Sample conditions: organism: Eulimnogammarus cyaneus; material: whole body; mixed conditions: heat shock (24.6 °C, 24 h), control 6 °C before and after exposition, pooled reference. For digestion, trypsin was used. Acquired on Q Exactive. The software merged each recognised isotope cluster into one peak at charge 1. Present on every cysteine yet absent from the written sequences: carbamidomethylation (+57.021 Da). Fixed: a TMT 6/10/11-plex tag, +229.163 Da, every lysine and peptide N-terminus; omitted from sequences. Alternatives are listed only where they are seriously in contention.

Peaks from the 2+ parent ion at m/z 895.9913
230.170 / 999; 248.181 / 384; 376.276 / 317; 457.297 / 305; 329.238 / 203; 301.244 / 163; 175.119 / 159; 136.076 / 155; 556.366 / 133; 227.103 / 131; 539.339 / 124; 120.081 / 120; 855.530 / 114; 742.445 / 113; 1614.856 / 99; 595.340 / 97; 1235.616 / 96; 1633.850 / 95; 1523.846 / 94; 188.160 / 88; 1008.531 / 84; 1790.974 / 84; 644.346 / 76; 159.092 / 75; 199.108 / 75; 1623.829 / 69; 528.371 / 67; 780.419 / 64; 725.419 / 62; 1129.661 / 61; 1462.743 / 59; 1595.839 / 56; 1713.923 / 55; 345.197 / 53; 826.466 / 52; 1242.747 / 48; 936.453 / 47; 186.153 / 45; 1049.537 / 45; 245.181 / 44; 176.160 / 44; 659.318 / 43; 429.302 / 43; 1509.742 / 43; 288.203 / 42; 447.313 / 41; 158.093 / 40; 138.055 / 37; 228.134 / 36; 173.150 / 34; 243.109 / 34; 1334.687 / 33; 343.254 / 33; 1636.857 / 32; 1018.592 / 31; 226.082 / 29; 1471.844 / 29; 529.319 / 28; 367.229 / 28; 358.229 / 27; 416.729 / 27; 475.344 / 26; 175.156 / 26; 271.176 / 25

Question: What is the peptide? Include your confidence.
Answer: VQVWLYENQNLR
ID confidence: confident, 99%

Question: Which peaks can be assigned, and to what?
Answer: 136.076 imm Y; 158.093 y1-NH3; 159.092 imm W; 175.119 y1; 230.170 intact tag; 271.176 y2-NH3; 288.203 y2; 301.244 a1; 329.238 b1; 429.302 a2; 457.297 b2; 528.371 a3; 539.339 b3-NH3; 556.366 b3; 644.346 y5; 725.419 b4-NH3; 742.445 b4; 855.530 b5; 936.453 y7; 1018.592 b6; 1049.537 y8; 1235.616 y9; 1334.687 y10; 1462.743 y11; 1790.974 precursor